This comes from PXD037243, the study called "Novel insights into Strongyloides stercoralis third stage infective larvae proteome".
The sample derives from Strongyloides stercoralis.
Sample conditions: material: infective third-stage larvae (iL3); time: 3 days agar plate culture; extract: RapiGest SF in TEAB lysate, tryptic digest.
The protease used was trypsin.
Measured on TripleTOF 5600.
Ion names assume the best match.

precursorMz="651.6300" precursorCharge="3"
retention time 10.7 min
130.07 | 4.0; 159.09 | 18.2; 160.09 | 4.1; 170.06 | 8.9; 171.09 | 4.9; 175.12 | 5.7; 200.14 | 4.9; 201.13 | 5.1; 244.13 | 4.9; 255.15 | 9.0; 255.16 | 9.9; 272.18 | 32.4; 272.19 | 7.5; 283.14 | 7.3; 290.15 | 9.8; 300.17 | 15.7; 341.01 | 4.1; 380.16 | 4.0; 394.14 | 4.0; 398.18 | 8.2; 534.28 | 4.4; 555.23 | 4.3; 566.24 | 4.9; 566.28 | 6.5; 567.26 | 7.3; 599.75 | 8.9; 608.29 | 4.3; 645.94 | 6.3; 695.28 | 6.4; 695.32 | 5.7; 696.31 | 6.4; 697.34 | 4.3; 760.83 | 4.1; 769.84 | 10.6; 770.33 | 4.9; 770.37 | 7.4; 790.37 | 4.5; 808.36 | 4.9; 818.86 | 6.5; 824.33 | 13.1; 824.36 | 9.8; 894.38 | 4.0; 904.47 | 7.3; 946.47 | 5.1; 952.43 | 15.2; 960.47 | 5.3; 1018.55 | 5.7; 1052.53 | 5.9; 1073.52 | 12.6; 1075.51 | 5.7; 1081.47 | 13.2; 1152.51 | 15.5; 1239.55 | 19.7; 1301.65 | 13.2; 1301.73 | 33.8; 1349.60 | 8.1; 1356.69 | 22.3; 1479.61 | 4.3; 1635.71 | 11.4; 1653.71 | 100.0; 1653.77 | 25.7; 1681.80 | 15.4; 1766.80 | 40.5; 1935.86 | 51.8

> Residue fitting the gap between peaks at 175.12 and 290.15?
A gap of 115.03 fits aspartate (D), residue mass 115.03.

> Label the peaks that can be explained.
y1 +R (175.12) | y2 +D (290.15) | y6 (824.33) | y7 +K (952.43) | y8 +E (1081.47) | y9 +A (1152.51) | y10 +S (1239.55) | y13^2 +GNQ (769.84) | y14 +D (1653.71) | y15 +L (1766.80) | b2 +WL (300.17) | y11-H2O (1349.60) | y13-H2O^2 (760.83) | y14-H2O (1635.71) | b6-H2O (696.31) | a2 (272.18) | parent-NH3^3 (645.94) | imm. W (159.09)

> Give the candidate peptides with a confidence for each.
WLDGNQSAEKEEFEDR
Conf.: confident

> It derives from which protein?
Heat shock protein 70 (A0AAF5CZ95), residues 586 to 601; it is shared, with other genes numbering 1.

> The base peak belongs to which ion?
Peak m/z 1653.71 -> y14: the last 14 residues (DGNQSAEKEEFEDR), charge 1+.